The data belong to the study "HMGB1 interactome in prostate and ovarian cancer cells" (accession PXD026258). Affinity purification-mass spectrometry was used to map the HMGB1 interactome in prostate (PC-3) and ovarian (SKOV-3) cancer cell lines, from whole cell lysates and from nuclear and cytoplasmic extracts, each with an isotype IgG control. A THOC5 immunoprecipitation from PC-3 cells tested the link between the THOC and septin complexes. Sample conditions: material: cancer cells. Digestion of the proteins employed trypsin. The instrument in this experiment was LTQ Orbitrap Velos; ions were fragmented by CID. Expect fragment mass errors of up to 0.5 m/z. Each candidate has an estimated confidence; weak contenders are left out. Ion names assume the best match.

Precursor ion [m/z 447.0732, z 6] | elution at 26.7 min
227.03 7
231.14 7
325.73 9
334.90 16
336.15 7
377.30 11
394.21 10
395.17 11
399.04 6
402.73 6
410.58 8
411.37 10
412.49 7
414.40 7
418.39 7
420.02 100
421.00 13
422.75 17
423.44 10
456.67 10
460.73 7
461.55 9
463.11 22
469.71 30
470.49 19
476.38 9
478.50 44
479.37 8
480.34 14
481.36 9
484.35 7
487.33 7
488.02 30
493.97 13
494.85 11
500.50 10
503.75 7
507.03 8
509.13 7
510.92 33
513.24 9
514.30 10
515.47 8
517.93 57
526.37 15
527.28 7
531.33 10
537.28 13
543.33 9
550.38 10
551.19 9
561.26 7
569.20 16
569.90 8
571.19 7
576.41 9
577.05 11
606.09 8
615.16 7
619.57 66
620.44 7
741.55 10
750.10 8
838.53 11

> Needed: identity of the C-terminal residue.
Lysine, symbol K.

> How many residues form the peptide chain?
The peptide has 23 residues.

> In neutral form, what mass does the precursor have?
Mass (neutral) 2676.396 Da, computed as (m/z − 1.00728) × 6.

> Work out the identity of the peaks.
377.30,y3
420.02,y7^2
480.34,b4
487.33,b8^2
514.30,y4
741.55,y6
750.10,b13^2
838.53,y7

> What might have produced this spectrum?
{"KDVHMPKHPELADKNVPNLHVMK": "confident, 99%"}